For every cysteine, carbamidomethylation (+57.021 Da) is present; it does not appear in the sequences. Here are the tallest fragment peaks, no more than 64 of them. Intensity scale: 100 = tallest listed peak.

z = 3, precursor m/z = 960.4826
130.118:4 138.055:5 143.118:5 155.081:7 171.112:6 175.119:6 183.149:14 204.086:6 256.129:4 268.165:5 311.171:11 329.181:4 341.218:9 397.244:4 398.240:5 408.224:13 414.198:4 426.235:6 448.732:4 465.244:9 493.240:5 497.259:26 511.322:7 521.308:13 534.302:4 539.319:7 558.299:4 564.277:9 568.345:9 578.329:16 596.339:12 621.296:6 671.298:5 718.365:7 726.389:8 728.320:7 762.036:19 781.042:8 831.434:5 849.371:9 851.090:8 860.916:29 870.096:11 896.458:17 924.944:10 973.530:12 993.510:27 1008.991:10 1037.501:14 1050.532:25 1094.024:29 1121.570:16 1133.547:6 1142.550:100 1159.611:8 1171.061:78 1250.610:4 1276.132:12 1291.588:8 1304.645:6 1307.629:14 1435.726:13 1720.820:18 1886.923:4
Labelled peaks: 143.12: a2, 155.08: internal GP, 171.11: b2, 175.12: y1, 256.13: internal TGP, 268.17: internal GPI, 311.17: b4-H2O, 329.18: b4, 398.24: a5, 408.22: b5-H2O, 414.20: internal P(+15.99)GDK, 426.24: b5, 448.73: y10(2+), 493.24: internal PP(+15.99)GPAG, 497.26: y11(2+), 511.32: a6, 521.31: b6-H2O, 539.32: b6, 558.30: y6, 568.35: a7, 578.33: b7-H2O, 596.34: b7, 718.37: y16(2+), 860.92: y19(2+), 870.10: y30(3+), 896.46: y10, 924.94: y21(2+), 993.51: y11, 1008.99: y23(2+), 1037.50: y24(2+), 1050.53: y12, 1094.02: y25(2+), 1121.57: y13, 1133.55: y26-H2O(2+), 1142.55: y26(2+), 1159.61: b14, 1171.06: y27(2+), 1250.61: y14, 1276.13: y29(2+), 1304.65: y30(2+), 1307.63: y15, 1435.73: y16, 1720.82: y19, 1886.92: b22
Likeliest peptide: GLTGPIGPP(+15.99)GPAGAP(+15.99)GDKGEAGPSGPPGPTGAR
Confidence: 75%

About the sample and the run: Sample source (organism): Mus musculus. Recorded for this sample: genotype: PSD95-GFP knock-in, Cre in CaMKII excitatory neurons; neuron type: excitatory; extract: GFP nanobody pull-down of PSD95 complexes. Enzyme: trypsin. MS instrument: LTQ | fragmentation: HCD.